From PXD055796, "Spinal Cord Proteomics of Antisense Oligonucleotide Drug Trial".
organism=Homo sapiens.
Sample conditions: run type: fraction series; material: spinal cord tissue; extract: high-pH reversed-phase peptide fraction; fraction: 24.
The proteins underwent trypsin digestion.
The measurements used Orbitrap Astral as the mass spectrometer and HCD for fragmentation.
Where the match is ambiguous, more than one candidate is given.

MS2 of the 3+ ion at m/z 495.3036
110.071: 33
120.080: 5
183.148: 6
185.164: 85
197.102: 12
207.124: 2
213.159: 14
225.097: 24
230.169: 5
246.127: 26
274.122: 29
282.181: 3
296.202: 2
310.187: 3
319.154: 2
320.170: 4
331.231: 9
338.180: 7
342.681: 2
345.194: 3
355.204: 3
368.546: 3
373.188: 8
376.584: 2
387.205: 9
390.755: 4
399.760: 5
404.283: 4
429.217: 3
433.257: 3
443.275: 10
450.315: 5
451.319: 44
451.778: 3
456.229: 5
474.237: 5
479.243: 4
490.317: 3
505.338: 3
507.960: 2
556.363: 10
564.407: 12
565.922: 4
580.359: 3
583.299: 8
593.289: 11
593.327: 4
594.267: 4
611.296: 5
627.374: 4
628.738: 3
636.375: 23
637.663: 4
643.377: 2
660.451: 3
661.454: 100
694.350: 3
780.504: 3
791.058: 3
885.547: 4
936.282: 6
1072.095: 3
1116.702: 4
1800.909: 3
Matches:
1. VIC(+57.02)ILSHPIK(+304.21) (confident)
Molecular formula: C62[13C]7H119N15[15N]2O16S
Calculated mass: 1482.8917 Da
Precursor error: -1.8 ppm
Explained intensity: 76%
Backbone bonds with an ion: 7 of 9
Taxon: Homo sapiens
Measured neutral mass: 1482.889 Da
Fragment matches: 110.071 -> immonium H, 185.164 -> a2+, 197.102 -> SH-CO internal, 213.159 -> b2+, 225.097 -> SH internal, 246.127 -> IC(+57.02)-CO internal, 274.122 -> IC(+57.02) internal, 320.170 -> LSH-H2O internal, 331.231 -> y3++, 338.180 -> LSH internal, 345.194 -> a3+, 373.188 -> b3+, 387.205 -> IC(+57.02)I internal, 399.760 -> y4++, 443.275 -> y5++, 451.319 -> y1+, 474.237 -> C(+57.02)ILS internal, 556.363 -> y7++, 564.407 -> y2+, 627.374 -> y8-H2O++, 636.375 -> y8++, 661.454 -> y3+, 780.504 -> y4-H2O+, 885.547 -> y5+